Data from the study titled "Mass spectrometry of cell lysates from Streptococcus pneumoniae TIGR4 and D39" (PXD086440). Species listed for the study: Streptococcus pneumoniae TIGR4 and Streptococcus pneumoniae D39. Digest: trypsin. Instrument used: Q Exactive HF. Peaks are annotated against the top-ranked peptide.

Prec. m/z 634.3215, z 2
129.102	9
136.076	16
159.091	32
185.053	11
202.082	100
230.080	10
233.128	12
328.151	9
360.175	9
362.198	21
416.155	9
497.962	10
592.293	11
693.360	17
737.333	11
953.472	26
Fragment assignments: 362.20: y_4; 693.36: y_7 +TMV; 953.47: y_9 +PY; 202.08: b_2 +SN; 129.10: y_1-18; 185.05: b_2-17; 136.08: immonium Y
Top candidate: SNIPYTMVGGTK (strong, 90%)
Mods: none | Chemical formula: C55H90N14O18S | Monoisotopic mass: 1266.6278 Da | Matched intensity: 64% | Precursor neutral mass: 1266.628 Da | Order not shown by the fragments: S1-N2, P4-Y5, T6-V8, G9-K12